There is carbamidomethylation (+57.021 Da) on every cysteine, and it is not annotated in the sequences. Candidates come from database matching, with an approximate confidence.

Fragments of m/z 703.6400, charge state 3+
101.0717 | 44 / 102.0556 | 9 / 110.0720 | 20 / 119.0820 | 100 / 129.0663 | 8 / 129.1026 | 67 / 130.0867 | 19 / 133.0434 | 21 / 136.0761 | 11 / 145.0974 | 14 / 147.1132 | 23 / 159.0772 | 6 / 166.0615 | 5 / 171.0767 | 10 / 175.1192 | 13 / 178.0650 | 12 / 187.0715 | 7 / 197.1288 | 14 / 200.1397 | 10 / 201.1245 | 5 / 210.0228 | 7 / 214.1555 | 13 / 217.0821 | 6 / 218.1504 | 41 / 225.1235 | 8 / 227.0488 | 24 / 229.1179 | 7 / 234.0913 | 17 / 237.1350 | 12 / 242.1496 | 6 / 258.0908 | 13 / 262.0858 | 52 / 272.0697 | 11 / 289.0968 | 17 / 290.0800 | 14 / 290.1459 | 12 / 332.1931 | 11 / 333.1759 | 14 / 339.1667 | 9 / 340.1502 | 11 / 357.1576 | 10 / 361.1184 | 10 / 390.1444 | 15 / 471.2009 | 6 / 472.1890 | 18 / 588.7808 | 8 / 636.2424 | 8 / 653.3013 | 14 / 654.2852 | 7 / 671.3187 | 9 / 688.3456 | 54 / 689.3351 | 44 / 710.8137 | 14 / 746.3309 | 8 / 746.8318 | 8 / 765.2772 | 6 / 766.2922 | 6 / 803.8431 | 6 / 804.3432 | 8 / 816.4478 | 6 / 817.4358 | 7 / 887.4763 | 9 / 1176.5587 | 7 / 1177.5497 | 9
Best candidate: TCQLDAN[Deamidated]ECEAKPCVNAK
Match confidence: confident, 99%
Chemical formula: C83H137N25O33S3
Share of listed intensity explained: 50%
Backbone bonds with an ion: 13 of 17
Species: Homo sapiens
Neutral mass: 2107.898 Da
Annotation: y1 (147.1132) | y2 (218.1504) | y3 (332.1931) | y6 (688.3456) | y7 (816.4478) | y8 (887.4763) | y10 (1176.5587) | y10++ (588.7808) | y11++ (653.3013) | y12++ (710.8137) | y13++ (746.3309) | y14++ (803.8431) | b2 (262.0858) | b3 (390.1444) | y1-H2O (129.1026) | y1-NH3 (130.0867) | y2-H2O (200.1397) | y2-NH3 (201.1245) | y6-NH3 (671.3187) | a2 (234.0913) | internal PCV (357.1576) | internal CEA (361.1184) | internal PCVN (471.2009) | immonium Q (101.0717) | immonium E (102.0556) | immonium C(cam) (133.0434) | y13++ isotope (746.8318) | y14++ isotope (804.3432)

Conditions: The sample is from Homo sapiens. Sample details: strain: HUVEC (primary human umbilical vein endothelial cells); material: cell culture supernatant (secretome); treatment: interleukin-1 beta; method: shotgun LC-MS/MS, Q Exactive. Peptides were produced with trypsin as the protease. Fragmentation method: HCD.